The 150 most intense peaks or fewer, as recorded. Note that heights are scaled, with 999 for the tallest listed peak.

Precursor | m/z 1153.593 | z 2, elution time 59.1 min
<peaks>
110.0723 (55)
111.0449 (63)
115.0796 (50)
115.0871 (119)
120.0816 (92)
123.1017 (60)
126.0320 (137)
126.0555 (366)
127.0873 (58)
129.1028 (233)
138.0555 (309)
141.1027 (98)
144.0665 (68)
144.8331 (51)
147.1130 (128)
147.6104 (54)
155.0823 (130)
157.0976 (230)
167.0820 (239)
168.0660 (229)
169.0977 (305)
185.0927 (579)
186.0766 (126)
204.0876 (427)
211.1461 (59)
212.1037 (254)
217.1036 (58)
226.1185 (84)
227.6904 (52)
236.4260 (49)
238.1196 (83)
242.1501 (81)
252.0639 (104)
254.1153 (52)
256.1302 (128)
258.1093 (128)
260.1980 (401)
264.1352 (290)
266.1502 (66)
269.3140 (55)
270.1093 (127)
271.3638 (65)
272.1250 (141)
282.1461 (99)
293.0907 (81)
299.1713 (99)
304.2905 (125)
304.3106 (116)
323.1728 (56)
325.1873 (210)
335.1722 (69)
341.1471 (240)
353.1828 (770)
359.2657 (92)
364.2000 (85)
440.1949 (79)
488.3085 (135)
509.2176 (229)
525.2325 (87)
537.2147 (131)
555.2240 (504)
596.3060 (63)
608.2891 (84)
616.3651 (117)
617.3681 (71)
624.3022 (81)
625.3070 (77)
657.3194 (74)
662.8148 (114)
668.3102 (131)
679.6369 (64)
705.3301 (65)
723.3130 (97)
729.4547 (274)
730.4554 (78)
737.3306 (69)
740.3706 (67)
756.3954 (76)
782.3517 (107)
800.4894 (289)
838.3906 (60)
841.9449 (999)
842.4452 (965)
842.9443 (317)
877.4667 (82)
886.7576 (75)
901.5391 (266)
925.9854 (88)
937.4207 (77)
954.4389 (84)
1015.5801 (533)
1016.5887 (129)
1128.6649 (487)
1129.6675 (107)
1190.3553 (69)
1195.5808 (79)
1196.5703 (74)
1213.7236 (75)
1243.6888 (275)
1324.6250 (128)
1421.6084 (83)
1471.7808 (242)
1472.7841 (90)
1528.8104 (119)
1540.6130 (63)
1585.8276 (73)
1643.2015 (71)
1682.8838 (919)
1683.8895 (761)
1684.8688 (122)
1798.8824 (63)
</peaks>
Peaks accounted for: y1-H2O = 129.1028 | y1 = 147.1130 | PGG internal = 212.1037 | APG internal = 226.1185 | SPA-H2O internal = 238.1196 | b3-H2O = 254.1153 | SPA internal = 256.1302 | y2 = 260.1980 | PSP-H2O internal = 264.1352 | PAP internal = 266.1502 | b3 = 272.1250 | PSP internal = 282.1461 | PAPG internal = 323.1728 | PSPA internal = 353.1828 | y3 = 359.2657 | PGGPM internal = 440.1949 | y4 = 488.3085 | PGGPMD internal = 555.2240 | a7 = 596.3060 | y5 = 616.3651 | y5 iso1 = 617.3681 | b7 = 624.3022 | y6 = 729.4547 | y6 iso1 = 730.4554 | y14-NH3++ = 756.3954 | y7 = 800.4894 | y16++ = 841.9449 | y16++ iso1 = 842.4452 | y16++ iso2 = 842.9443 | y17++ = 877.4667 | y8 = 901.5391 | y18++ = 925.9854 | y9 = 1015.5801 | y9 iso1 = 1016.5887 | y10 = 1128.6649 | y10 iso1 = 1129.6675 | y11 = 1243.6888 | y13 = 1471.7808 | y13 iso1 = 1472.7841 | y14 = 1528.8104 | y15 = 1585.8276 | y16 = 1682.8838 | y16 iso1 = 1683.8895
Sequence: GDVPSPAPGGPMDINTALQEVLK
Reliability: 0.98
Mods: none
Chemical formula: C100H164N26O34S
Matched intensity: 58%
Peptide ends: one end was not made by the enzyme

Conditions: The sample was prepared from Exaiptasia diaphana. Sample conditions: material: whole anemones; extract: TiO2 phosphopeptide enrichment after high pH fractionation. Digestion was done with trypsin. Spectra were acquired by HCD fragmentation.